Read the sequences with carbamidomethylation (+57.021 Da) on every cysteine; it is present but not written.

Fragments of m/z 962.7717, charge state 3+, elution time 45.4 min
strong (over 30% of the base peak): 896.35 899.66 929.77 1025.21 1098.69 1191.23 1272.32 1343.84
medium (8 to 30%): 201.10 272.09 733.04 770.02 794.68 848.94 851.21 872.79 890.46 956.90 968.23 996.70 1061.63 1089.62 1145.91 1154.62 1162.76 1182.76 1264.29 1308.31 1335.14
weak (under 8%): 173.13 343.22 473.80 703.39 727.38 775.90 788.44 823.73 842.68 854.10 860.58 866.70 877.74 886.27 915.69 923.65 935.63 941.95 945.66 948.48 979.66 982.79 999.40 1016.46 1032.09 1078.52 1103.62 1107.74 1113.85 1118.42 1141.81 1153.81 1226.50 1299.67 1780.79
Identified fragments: 703.39 y6, 473.80 y8^2 +SR, 727.38 y13^2, 851.21 y15^2 +CS, 899.66 y16^2 +P, 968.23 y17^2 +H, 996.70 y18^2 +G, 1025.21 y19^2 +G, 1098.69 y20^2 +F, 733.04 y20^3, 1162.76 y21^2 +Q, 1191.23 y22^2 +G, 794.68 y22^3, 1272.32 y23^2 +Y, 848.94 y23^3, 1308.31 y24^2 +A, 872.79 y24^3, 1343.84 y25^2 +A, 896.35 y25^3, 201.10 b2 +TV, 272.09 b3 +A, 343.22 b4 +A, 1780.79 y16-17, 173.13 a2, 1061.63 a11, 1089.62 b11 or y20-18^2, 956.90 p-18^3
Interpretation: TVAAYGQFGGHPCSGSSFESRPCVATR (99%)
Formula: C122H184N38O40S2; Theoretical neutral mass: 2885.2973 Da; Mass error: -1.4 ppm; Intensity explained: 74%; Cleavages seen: 14 of 26; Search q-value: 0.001; Species: Pogona vitticeps; Precursor neutral mass: 2885.293 Da

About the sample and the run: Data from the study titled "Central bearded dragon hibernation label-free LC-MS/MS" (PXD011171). Biological source: Pogona vitticeps. Enzymatic digestion was performed using trypsin. For these measurements the instrument was Orbitrap Fusion Lumos. The fragment scans are low resolution (about ±0.5 m/z).